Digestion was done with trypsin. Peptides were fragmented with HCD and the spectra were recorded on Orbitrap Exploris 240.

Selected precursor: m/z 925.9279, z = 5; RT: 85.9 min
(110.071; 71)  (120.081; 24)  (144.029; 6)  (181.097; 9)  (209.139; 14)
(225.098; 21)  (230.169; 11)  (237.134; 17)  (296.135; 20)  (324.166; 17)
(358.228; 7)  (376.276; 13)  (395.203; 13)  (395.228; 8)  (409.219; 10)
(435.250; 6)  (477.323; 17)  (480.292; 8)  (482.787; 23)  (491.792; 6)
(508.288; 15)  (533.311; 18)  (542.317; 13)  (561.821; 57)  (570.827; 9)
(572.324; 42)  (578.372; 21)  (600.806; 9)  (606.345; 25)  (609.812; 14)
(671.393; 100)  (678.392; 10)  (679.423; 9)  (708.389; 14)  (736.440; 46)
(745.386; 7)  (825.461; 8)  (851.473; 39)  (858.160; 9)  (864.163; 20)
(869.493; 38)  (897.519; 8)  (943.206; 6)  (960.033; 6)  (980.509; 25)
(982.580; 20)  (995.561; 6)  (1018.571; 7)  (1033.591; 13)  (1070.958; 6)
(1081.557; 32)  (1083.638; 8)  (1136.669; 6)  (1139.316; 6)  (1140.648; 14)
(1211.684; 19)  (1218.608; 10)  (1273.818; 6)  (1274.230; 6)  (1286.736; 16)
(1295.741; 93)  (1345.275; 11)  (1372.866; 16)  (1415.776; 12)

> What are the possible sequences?
1. (+229.16)-QVDVPTLTGAFGILASHVPTLQVLRPGLVVVHTEDGTTTK(+229.16) [very high, 99%]

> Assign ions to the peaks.
376.276: y1
477.323: y2
578.372: y3
679.423: y4
736.440: y5
851.473: y6
980.509: y7
1081.557: y8
1218.608: y9
609.812: y9++
1295.741: y22++
864.163: y22+++
1345.275: y23++
995.561: y26+++
1070.958: y28+++
1286.736: y35+++
358.228: b1
572.324: b3
671.393: b4
869.493: b6
982.580: b7
1140.648: b9
1211.684: b10
1415.776: b12
1018.571: b18++
1136.669: b31+++
600.806: y9-H2O++
960.033: b17-H2O++
209.139: HV-CO internal
225.098: SH internal
237.134: HV internal
296.135: ASH internal
324.166: SHV internal
395.203: ASHV internal
409.219: LASH internal
110.071: imm H
120.081: imm F
230.169: tag ion

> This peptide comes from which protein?
ATP synthase F(1) complex subunit delta, mitochondrial (Atp5f1d, Q9D3D9), residues 57 to 96.